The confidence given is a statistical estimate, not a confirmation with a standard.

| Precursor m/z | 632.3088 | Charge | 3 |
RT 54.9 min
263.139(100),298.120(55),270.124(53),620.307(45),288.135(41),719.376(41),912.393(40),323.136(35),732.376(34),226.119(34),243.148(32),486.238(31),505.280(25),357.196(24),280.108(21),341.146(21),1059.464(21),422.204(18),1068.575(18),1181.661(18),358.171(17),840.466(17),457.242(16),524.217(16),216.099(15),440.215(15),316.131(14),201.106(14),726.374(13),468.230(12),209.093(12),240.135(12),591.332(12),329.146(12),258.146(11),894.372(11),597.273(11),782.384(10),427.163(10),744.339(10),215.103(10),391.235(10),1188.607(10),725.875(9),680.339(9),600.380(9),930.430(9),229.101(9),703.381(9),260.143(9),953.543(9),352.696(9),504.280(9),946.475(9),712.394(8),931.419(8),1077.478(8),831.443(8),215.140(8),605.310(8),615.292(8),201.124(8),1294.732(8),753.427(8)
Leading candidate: EWEPMKEFVVDNKPF
Match probability: 99%
PTMs: none
Chemical formula: C89H127N19O25S
Theoretical neutral mass: 1893.8971 Da
Precursor error: +3.9 ppm
Explained intensity: 51%
Cleavages seen: 8 of 14
Organism: Galleria mellonella
Measured neutral mass: 1893.905 Da
Peptide ends: one end was not made by the enzyme
Stretches of unproven order: E1-W2, P4-F8, P14-F15
Explained peaks: [(263.14, "y2"), (298.12, "b2-H2O"), (620.31, "y5"), (288.14, "a2"), (719.38, "y6"), (912.39, "b7-H2O"), (732.38, "PMKEFV internal"), (486.24, "EPMK internal"), (505.28, "y4"), (357.20, "PMK internal"), (1059.46, "b8-H2O"), (358.17, "DNK internal"), (457.24, "VDNK internal"), (524.22, "b4-H2O"), (316.13, "b2"), (726.37, "y12++ iso1"), (329.15, "VDN internal"), (427.16, "b3-H2O"), (744.34, "b12-NH3++"), (391.24, "y3"), (725.88, "y12++"), (1077.48, "b8")]

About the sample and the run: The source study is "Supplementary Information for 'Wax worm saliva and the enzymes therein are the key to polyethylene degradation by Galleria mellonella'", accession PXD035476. Species of origin: Galleria mellonella. Sample conditions: material: saliva; time: larva; medium: beeswax. For digestion, trypsin was used. Mass spectrometer: Q Exactive HF.